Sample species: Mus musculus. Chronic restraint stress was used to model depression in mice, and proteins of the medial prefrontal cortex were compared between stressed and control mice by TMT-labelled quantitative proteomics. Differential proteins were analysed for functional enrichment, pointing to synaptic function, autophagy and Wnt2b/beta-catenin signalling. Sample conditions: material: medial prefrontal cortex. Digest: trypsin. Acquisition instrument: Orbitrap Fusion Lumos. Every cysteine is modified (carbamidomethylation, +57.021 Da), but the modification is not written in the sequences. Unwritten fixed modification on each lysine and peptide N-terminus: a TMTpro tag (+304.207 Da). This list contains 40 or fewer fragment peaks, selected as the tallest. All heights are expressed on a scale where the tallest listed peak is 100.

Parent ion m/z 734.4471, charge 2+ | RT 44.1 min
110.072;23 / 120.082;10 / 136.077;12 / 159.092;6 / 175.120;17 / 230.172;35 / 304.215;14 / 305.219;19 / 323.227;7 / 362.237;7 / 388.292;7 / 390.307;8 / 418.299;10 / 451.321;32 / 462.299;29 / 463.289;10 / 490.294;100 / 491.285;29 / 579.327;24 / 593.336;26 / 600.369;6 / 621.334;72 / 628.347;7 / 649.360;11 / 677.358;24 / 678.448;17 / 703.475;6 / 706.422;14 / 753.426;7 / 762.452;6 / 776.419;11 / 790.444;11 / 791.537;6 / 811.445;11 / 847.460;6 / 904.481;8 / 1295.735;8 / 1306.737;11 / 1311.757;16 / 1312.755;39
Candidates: {"GEWLGGLK": "very high"}
Calculated mass: 1466.8742 Da; Error: +3.7 ppm; From protein: Junctophilin-4 (Jph4, Q80WT0); Residues: 85-92; Organism: Mus musculus; Measured neutral mass: 1466.880 Da
Fragment ions:
- y1, 451.32
- y4, 678.45
- y5, 791.54
- b1, 362.24
- b2, 491.29
- b3, 677.36
- b4, 790.44
- b5, 847.46
- b6, 904.48
- a2, 463.29
- a3, 649.36
- a4, 762.45
- immonium W, 159.09